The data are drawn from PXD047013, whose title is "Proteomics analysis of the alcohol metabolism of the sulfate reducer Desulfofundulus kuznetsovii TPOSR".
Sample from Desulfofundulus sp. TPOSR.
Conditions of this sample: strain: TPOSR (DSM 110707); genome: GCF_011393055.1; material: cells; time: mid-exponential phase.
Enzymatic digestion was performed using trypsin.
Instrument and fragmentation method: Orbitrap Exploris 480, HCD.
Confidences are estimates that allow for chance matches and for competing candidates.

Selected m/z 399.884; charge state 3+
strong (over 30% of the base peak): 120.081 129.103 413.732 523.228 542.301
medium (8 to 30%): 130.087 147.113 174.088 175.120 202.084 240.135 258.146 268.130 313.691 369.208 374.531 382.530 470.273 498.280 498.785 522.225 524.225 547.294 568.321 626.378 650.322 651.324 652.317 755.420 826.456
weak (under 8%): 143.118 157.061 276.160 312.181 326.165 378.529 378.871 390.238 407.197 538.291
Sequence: NSGIAEKVSHR
Match confidence: very high, 99%
Modifications: none
Formula: C49H84N18O17
Bond coverage: 9 of 10
Protein match: CO-methylating acetyl-CoA synthase corrinoid iron-sulfur protein large subunit (SAMN02745219_00979, A0A1M6DNA6)
Residues: 392-402
Residues whose order the peaks leave open: V8-S9
Annotation:
* 413.732 = y7(2+)
* 542.301 = y10(2+)
* 498.785 = y9(2+)
* 498.280 = y4
* 626.378 = y5
* 826.456 = y7
* 175.120 = y1
* 470.273 = y8(2+)
* 174.088 = a2
* 755.420 = y6
* 202.084 = b2
* 369.208 = y6-H2O(2+)
* 258.146 = internal-SGI
* 313.691 = y5(2+)
* 240.135 = internal-SGI-H2O
* 312.181 = y2